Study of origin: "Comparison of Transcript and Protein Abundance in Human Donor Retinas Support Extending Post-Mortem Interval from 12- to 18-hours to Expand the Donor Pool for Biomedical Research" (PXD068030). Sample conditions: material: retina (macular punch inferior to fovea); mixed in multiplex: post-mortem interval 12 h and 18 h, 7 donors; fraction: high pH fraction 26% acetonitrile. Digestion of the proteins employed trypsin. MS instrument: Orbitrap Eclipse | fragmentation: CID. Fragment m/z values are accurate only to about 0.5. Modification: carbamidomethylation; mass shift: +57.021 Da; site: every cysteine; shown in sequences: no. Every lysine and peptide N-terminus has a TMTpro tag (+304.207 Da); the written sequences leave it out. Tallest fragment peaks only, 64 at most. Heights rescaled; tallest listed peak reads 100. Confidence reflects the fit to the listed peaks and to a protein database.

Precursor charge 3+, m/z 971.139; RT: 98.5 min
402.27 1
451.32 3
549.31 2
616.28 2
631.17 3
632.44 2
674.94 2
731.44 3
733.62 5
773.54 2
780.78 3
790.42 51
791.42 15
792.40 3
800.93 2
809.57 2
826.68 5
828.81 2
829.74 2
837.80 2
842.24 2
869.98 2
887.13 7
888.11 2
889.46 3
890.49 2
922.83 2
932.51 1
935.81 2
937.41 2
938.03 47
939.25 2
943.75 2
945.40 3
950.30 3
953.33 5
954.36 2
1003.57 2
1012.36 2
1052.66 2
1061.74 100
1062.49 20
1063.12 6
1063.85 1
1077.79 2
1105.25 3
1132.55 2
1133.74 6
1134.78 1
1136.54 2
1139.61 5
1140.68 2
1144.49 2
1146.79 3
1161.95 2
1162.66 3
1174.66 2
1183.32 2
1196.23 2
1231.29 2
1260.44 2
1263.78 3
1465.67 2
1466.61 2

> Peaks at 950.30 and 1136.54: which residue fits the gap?
A residue mass of 186.08, that of tryptophan (W), matches the observed gap of 186.24.

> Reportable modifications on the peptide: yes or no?
No, there is none to report.

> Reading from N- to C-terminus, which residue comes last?
Arginine (R).

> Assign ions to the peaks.
790.42 -> y(8), 889.46 -> y(9), 1003.57 -> y(10), 1132.55 -> y(11), 1260.44 -> y(12), 950.30 -> b(5), 1136.54 -> b(6), 1465.67 -> b(9), 1061.74 -> b(14)++, 1052.66 -> b(14)-H2O++, 791.42 -> y(8) iso1, 890.49 -> y(9) iso1, 1466.61 -> b(9) iso1

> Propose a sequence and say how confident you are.
EECNLWTEVWQENVPGSFGGIR (99%)

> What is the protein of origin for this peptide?
Proteasome adapter and scaffold protein ECM29 (ECPAS, Q5VYK3), residues 1501 to 1522.

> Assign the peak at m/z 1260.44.
The peak at m/z 1260.44 is assigned to y(12), which represents the last 12 residues (QENVPGSFGGIR), charge 1+.

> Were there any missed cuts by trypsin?
The peptide contains none.

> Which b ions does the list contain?
b5, b6, b9 and b14.